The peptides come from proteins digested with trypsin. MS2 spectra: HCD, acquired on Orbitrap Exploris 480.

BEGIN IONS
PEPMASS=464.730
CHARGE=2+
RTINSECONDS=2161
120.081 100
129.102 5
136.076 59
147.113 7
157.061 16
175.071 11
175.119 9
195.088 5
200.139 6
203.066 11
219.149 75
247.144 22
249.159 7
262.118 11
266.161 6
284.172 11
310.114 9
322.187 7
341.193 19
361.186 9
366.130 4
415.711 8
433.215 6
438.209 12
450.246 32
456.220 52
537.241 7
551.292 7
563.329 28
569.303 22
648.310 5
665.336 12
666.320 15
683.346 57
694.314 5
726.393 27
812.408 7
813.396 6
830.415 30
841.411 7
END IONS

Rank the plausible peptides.
#1 SDYLQFR, very high, 99%

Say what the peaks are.
- y1, 175.119
- y2, 322.187
- y3, 450.246
- y4, 563.329
- y5, 726.393
- b2, 203.066
- b3, 366.130
- y3-NH3, 433.215
- a2, 175.071
- precursor-NH3 2+, 456.220
- Imm-F, 120.081
- Imm-Y, 136.076

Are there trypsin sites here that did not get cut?
None were missed.

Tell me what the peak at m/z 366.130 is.
m/z: 366.130 | Ion: b3 | Description: the first 3 residues (SDY), charge 1+